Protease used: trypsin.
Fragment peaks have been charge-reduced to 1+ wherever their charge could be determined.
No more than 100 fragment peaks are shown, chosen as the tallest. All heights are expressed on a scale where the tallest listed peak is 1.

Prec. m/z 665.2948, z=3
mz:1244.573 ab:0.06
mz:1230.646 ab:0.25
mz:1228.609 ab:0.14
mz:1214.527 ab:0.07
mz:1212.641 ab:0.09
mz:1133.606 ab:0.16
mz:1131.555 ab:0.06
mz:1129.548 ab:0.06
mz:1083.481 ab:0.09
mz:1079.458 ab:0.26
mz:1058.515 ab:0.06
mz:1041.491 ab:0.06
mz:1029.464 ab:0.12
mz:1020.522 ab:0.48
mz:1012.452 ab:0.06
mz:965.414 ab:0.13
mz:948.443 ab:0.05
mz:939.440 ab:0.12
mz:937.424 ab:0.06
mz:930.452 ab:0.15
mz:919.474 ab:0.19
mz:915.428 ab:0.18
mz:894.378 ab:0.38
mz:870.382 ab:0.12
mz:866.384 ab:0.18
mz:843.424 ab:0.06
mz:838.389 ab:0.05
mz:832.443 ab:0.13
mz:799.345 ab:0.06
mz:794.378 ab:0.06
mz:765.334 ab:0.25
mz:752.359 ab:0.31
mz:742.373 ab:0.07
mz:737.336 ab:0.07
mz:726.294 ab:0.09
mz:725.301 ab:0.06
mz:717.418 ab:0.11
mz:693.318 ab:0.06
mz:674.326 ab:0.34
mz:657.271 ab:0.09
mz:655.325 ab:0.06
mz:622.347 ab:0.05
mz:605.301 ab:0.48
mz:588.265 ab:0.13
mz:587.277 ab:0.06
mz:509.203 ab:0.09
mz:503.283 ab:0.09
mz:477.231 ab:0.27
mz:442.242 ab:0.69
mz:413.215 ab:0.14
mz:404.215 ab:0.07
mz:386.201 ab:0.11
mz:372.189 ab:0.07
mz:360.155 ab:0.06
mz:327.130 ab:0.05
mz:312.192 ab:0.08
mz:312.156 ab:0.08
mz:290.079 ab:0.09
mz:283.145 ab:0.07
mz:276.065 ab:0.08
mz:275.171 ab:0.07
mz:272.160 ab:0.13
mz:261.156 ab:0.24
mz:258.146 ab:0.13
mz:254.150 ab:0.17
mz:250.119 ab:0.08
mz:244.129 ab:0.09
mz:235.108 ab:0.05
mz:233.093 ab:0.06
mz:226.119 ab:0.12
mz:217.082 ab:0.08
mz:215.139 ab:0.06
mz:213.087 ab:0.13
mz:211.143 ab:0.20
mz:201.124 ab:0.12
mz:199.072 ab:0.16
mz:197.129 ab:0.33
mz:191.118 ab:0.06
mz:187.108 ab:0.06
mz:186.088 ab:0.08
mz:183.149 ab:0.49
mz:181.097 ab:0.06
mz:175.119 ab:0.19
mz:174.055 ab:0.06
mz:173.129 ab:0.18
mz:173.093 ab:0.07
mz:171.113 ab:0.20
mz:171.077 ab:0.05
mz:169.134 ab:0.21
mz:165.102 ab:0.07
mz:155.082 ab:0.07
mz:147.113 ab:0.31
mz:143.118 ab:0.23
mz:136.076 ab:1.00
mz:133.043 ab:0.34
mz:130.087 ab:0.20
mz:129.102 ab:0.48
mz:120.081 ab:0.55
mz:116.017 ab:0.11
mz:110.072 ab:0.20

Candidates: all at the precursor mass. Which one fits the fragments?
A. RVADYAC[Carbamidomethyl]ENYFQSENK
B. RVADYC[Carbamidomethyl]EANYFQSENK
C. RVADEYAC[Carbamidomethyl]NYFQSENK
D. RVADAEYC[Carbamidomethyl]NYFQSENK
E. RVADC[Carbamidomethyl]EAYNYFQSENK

B fits best. Counting the matched b and y ions gives 10 for A, 12 for B, 9 for C, 9 for D and 9 for E.

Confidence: 99%
Peak annotations:
- y1, 147.113
- y2, 261.156
- y4, 477.231
- y6, 752.359
- y7, 915.428
- y8, 1029.464
- b4, 442.242
- b5, 605.301
- b6, 765.334
- b7, 894.378
- b8, 965.414
- b9, 1079.458
- y1-H2O, 129.102
- y1-NH3, 130.087
- y2-NH3, 244.129
- y3-H2O, 372.189
- y5-H2O, 587.277
- y5-NH3, 588.265
- y9-NH3, 1083.481
- b2-NH3^2+, 120.081
- a6, 737.336
- a7, 866.384
- a8, 937.424
- C(cam) immonium, 133.043
- Y immonium, 136.076